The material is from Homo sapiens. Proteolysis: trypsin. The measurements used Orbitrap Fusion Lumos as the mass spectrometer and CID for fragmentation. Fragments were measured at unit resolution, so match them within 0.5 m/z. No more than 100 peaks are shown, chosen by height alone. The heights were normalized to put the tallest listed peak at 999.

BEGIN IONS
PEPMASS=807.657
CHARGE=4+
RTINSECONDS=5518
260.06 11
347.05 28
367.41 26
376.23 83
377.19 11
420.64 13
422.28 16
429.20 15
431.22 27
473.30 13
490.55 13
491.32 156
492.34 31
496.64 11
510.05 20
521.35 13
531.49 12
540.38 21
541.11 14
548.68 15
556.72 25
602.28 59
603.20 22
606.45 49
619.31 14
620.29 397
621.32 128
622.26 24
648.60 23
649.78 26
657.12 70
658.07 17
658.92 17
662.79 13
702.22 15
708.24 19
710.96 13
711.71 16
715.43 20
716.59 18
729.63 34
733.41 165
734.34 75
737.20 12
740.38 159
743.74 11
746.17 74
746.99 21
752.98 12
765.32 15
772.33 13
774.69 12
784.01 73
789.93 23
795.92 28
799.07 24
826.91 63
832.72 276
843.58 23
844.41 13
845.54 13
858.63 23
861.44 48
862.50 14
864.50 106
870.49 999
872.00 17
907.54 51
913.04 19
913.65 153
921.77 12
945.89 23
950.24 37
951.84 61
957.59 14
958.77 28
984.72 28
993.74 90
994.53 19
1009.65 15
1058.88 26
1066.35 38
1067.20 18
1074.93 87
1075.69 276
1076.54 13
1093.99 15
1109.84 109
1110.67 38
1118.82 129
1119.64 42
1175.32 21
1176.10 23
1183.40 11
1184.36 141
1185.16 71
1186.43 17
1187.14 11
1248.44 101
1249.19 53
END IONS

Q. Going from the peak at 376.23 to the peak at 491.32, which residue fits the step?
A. The gap is 115.09, which matches aspartate (D), residue mass 115.03.

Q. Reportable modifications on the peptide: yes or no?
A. Yes, it is modified: a TMT 6/10/11-plex tag on K3 and a TMT 6/10/11-plex tag on K25.

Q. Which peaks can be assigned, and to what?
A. y1 376.23, y1 M+1 377.19, y5(2+) 431.22, y2 491.32, y2 M+1 492.34, y7(2+) 540.38, y3-H2O 602.28, y3-H2O M+1 603.20, b10(2+) 606.45, y3 620.29, y3 M+1 621.32, y4-H2O 715.43, y4 733.41, y4 M+1 734.34, b5-H2O 740.38, b21(3+) 832.72, y5 861.44, y5 M+1 862.50, b22(3+) 870.49, b17(2+) 993.74, b18(2+) 1074.93, b19(2+) 1118.82, b20(2+) 1184.36, b21(2+) 1248.44

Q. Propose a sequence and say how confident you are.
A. DGK(+229.16)NNVAIAVTYNHDGSYSMQIEDK(+229.16)
Posterior probability: 0.99

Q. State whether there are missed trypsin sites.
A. 1 altogether: after K3.

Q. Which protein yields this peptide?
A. Methylcrotonoyl-CoA carboxylase subunit alpha, mitochondrial (MCCC1, Q96RQ3), residues 557 to 581.

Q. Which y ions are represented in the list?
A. y1, y2, y3, y4, y5 and y7.

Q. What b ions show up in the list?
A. b10, b17, b18, b19, b20, b21 and b22.